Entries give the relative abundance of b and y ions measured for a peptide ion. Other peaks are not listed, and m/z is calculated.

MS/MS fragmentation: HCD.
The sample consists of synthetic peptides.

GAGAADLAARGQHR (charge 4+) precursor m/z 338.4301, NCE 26
129.066 32 b2
175.119 16 y1
186.087 5 b3
257.124 3 b4
265.816 2 y7+++
303.511 2 y8+++
312.178 2 y2
327.183 2 y5++
328.162 2 b5
362.702 29 y6++
389.211 2 y11+++
398.220 77 y7++
443.188 2 b6
454.762 63 y8++
497.258 5 y4
512.276 69 y9++
547.794 100 y10++
583.313 2 y11++

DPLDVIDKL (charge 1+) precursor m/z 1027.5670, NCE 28
260.197 7 y2
326.171 15 b3
375.224 8 y3
441.198 63 b4
488.308 21 y4
540.266 100 b5
587.376 19 y5
653.350 57 b6
702.403 15 y6
768.377 27 b7
815.487 4 y7
896.472 16 b8
912.540 91 y8

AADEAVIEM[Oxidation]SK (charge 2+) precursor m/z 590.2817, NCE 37
143.081 100 b2
147.113 12 y1
234.145 36 y2
258.108 94 b3
312.157 5 y5++
381.180 73 y3
387.151 41 b4
458.188 16 b5
510.223 68 y4
557.257 4 b6
623.307 88 y5
722.375 45 y6
793.412 30 y7
922.455 6 y8
1037.482 7 y9